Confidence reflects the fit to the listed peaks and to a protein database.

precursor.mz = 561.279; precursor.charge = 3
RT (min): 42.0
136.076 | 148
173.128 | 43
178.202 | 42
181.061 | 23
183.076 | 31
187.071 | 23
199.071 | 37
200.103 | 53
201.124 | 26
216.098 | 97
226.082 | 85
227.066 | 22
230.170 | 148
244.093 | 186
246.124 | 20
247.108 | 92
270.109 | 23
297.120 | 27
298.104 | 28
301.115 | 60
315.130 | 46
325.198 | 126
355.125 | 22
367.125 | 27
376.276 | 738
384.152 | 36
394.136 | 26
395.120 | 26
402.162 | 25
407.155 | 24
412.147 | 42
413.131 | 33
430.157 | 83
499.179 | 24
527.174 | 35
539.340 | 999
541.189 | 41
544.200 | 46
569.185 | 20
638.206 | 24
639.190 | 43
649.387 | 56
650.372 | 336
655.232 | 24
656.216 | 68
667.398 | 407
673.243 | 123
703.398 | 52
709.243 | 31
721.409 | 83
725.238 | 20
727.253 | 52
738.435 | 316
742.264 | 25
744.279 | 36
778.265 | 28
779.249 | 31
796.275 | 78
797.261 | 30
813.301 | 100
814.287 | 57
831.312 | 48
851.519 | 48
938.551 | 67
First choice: NEGENEASLAQYK[+229.1629] 0.99
Molecular formula: C68[13C]4H113N18[15N]O27
Calculated monoisotopic mass: 1680.8158 Da
Share of listed intensity explained: 82%
Cleavages seen: 11 of 12
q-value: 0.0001
Protein match: Small ribosomal subunit protein mS35 (Mrps35, Q8BJZ4)
Organism: Mus musculus
Observed mass: 1680.815 Da
Ions assigned:
136.076 | 148 <imm(Y)>
173.128 | 43 <SL-CO internal>
178.202 | 42 <?>
181.061 | 23 <?>
183.076 | 31 <?>
187.071 | 23 <EG internal>
199.071 | 37 <?>
200.103 | 53 <AQ internal>
201.124 | 26 <SL internal>
216.098 | 97 <a2>
226.082 | 85 <b2-H2O>
227.066 | 22 <b2-NH3>
230.170 | 148 <tag ion>
244.093 | 186 <b2>
246.124 | 20 <?>
247.108 | 92 <?>
270.109 | 23 <?>
297.120 | 27 <NEA-H2O internal>
298.104 | 28 <?>
301.115 | 60 <b3>
315.130 | 46 <NEA internal>
325.198 | 126 <?>
355.125 | 22 <?>
367.125 | 27 <?>
376.276 | 738 <y1>
384.152 | 36 <?>
394.136 | 26 <?>
395.120 | 26 <?>
402.162 | 25 <a4>
407.155 | 24 <?>
412.147 | 42 <b4-H2O>
413.131 | 33 <b4-NH3>
430.157 | 83 <b4>
499.179 | 24 <?>
527.174 | 35 <b5-NH3>
539.340 | 999 <y2>
541.189 | 41 <?>
544.200 | 46 <b5>
569.185 | 20 <?>
638.206 | 24 <?>
639.190 | 43 <?>
649.387 | 56 <y3-H2O>
650.372 | 336 <y3-NH3>
655.232 | 24 <b6-H2O>
656.216 | 68 <b6-NH3>
667.398 | 407 <y3>
673.243 | 123 <b6>
703.398 | 52 <?>
709.243 | 31 <?>
721.409 | 83 <y4-NH3>
725.238 | 20 <?>
727.253 | 52 <b7-NH3>
738.435 | 316 <y4>
742.264 | 25 <?>
744.279 | 36 <b7>
778.265 | 28 <?>
779.249 | 31 <?>
796.275 | 78 <?>
797.261 | 30 <?>
813.301 | 100 <b8-H2O>
814.287 | 57 <b8-NH3>
831.312 | 48 <b8>
851.519 | 48 <y5>
938.551 | 67 <y6>

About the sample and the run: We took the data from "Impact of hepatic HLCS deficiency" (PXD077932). The sample derives from Mus musculus. Sample conditions: run type: fraction series; material: liver; genotype: Hlcs floxed; time: 24 h fasted; tmt mix: eGFP-injected control and iCre-injected Hlcs liver knockout; fraction: 5. Enzymatic digestion was performed using trypsin. The mass spectrometer used was Orbitrap Fusion Lumos, with HCD as the fragmentation method.